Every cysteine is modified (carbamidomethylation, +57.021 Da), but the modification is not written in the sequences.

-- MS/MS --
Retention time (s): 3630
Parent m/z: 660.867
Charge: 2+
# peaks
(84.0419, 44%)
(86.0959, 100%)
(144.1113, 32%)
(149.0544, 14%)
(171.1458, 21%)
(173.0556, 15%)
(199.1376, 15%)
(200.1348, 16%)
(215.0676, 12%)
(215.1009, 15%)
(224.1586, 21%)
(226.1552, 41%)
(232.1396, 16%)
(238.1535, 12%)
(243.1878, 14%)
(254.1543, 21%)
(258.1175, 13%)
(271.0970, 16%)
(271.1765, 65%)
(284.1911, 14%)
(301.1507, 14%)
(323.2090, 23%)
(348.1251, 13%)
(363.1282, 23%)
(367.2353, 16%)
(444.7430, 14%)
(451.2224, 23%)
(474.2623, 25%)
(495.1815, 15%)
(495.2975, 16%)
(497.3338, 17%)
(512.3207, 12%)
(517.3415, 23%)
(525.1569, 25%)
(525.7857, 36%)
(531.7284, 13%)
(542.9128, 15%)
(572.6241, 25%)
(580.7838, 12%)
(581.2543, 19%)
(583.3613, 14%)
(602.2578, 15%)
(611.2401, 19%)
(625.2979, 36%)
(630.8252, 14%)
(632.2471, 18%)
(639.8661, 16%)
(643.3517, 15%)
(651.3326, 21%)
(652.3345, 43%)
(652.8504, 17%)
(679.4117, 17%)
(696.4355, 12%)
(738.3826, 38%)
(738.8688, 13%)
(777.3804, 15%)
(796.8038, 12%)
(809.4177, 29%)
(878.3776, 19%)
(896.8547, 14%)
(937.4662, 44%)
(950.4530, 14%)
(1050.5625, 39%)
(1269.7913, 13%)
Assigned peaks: 86.10 (imm. L/I); 144.11 (a1); 232.14 (y2); 254.15 (b2-NH3); 271.18 (b2); 367.24 (b3-NH3); 495.30 (b4-NH3); 512.32 (b4); 525.79 (y9²⁺); 583.36 (b5); 625.30 (y5); 679.41 (b6-NH3); 696.44 (b6); 738.38 (y6); 809.42 (y7); 937.47 (y8); 1050.56 (y9)
Peptide call: K[Carbamyl]VLQALETYGR
Match probability: 0.90
Next best: none found
Modified residues: carbamylation on K1; Calculated mass: 1319.7197 Da; Backbone bonds with an ion: 6 of 10; From protein: Threonine--tRNA ligase (thrS, I3R5H0); Protein's organism: Haloferax mediterranei

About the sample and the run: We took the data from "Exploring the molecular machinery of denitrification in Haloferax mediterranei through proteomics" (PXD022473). The sample under study is from Haloferax mediterranei ATCC 33500. Conditions of this sample: strain: R-4 (ATCC 33500); material: membrane fraction (detergent micelles); genotype: wild type; treatment: anaerobic with 50 mM nitrate (denitrifying); time: 6 days anaerobic incubation; medium: 20% salt water with 0.5% yeast extract; extract: Triton X-100 solubilised membrane proteins; method: reversed-phase peptide LC, positive ESI QTOF, Auto MS/MS. Proteolysis was carried out with trypsin. The technique used to fragment the peptides was CID.